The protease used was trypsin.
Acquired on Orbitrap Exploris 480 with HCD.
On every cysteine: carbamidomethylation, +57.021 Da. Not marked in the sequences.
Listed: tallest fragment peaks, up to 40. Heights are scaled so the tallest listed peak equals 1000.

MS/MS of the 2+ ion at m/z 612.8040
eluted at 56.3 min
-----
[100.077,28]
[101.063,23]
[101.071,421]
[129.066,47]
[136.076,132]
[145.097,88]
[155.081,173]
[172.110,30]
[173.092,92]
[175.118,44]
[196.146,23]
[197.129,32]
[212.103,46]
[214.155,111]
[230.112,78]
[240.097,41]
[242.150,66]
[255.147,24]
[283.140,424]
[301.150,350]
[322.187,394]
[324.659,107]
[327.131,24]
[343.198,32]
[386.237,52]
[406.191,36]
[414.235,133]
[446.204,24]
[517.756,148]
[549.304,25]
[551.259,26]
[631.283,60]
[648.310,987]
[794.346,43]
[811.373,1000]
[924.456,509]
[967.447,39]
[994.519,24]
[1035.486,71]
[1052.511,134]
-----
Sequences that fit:
#1 ATQIYPNDFR - near certain, 99%
PTMs: none; Monoisotopic mass: 1223.5935 Da; Intensity explained: 94%; Observed mass: 1223.593 Da; Stretches of unproven order: A1-T2, N7-D8
Explained peaks:
y1: 175.118
y2: 322.187
y4: 551.259
y5: 648.310
y5^2+: 324.659
y6: 811.373
y6^2+: 406.191
y7: 924.456
y8: 1052.511
b2: 173.092
b3: 301.150
b4: 414.235
y5-NH3: 631.283
y6-NH3: 794.346
y8-NH3: 1035.486
y8-H2O^2+: 517.756
b2-H2O: 155.081
b3-H2O: 283.140
a2: 145.097
a4: 386.237
internal PN: 212.103
internal QI-CO: 214.155
internal TQ: 230.112
internal QI: 242.150
internal PND: 327.131
internal TQI: 343.198
Imm-Q: 101.071
Imm-Y: 136.076